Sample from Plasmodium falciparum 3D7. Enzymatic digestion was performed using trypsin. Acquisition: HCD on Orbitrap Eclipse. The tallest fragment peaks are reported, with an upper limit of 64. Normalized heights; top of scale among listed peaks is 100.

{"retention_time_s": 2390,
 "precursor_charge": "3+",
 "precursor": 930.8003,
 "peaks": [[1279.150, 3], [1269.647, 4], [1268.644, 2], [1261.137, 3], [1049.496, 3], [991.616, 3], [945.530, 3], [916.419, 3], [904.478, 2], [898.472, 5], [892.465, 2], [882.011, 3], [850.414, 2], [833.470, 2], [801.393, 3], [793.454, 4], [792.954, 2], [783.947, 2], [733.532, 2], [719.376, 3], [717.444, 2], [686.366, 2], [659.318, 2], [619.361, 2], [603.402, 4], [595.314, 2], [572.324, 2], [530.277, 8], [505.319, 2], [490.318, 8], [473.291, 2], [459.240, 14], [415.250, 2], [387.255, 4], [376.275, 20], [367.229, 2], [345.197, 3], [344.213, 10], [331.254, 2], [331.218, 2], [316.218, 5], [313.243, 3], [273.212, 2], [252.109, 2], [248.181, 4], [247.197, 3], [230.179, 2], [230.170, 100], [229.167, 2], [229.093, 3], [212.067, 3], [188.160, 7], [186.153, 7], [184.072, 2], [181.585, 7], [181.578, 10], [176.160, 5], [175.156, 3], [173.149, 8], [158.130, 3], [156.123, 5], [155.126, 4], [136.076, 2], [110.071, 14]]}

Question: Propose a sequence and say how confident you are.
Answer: [TMT6plex]-NADES[Phospho]K[TMT6plex]EENEDEEK[TMT6plex]K[TMT6plex] (99%)

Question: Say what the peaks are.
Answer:
230.170 tag ion
316.218 a1+
344.213 b1+
376.275 y1+
387.255 a2+
415.250 b2+
530.277 b3+
659.318 b4+
733.532 y2+
991.616 y4+
Probably mixed in: [TMT6plex]-NDINDDNNNLNK[TMT6plex], charge 2, m/z 930.98; its peaks: b2+ 459.240, y2+ 490.318, b3+ 572.324, y3+ 603.402, b4+ 686.366, y4+ 717.444, b5+ 801.393, b6+ 916.419, y6+ 945.530